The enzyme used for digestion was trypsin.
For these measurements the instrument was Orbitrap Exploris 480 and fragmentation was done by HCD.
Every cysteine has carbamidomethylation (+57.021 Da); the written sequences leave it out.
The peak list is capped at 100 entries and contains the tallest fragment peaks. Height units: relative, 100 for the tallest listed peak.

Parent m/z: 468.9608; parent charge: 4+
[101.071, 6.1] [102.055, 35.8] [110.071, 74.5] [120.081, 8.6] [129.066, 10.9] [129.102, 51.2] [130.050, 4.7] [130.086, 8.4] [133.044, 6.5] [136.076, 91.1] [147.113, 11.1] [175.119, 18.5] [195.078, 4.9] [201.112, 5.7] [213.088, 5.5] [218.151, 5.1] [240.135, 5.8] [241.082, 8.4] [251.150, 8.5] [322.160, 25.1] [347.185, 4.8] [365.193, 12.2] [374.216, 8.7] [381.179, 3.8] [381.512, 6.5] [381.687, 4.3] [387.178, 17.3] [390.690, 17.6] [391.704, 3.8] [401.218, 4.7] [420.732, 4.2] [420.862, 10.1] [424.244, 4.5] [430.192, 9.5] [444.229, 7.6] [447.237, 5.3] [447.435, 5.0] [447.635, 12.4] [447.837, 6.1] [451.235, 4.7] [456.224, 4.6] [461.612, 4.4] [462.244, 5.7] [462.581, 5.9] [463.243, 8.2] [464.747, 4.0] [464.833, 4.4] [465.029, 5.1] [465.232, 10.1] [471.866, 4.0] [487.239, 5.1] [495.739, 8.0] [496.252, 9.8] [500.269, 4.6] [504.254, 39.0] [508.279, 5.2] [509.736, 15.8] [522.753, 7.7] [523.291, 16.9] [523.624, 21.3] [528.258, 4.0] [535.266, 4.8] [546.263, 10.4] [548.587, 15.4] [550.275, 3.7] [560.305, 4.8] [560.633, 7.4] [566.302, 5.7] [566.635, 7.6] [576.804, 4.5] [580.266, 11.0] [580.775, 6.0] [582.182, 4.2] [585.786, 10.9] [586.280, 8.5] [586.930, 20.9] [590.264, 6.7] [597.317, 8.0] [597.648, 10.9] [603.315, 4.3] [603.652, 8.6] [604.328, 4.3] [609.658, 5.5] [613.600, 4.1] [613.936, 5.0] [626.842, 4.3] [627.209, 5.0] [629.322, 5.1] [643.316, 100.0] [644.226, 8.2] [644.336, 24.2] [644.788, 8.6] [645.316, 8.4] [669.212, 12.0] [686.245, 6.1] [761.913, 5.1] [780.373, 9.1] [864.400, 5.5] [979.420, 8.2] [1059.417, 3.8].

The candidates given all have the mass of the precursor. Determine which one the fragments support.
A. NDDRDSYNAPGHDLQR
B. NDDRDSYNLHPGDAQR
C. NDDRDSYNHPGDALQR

Candidate B: NDDRDSYNLHPGDAQR. Per candidate, the matched b and y ions number 6 for A, 12 for B and 6 for C.

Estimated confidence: 99%
Peak labels:
101.071: imm Q
110.071: imm H
136.076: imm Y
175.119: y(1)
251.150: internal LH
322.160: y(6)^2
365.193: internal NLH
374.216: y(3)
381.687: y(7)-H2O^2
390.690: y(7)^2
447.237: y(8)^2
462.244: internal NLHP
495.739: y(9)-NH3^2
504.254: y(9)^2
528.258: y(5)-H2O
546.263: y(5)
548.587: y(14)^3
585.786: y(10)^2
586.930: y(15)^3
643.316: y(6)
686.245: b(6)-NH3
780.373: y(7)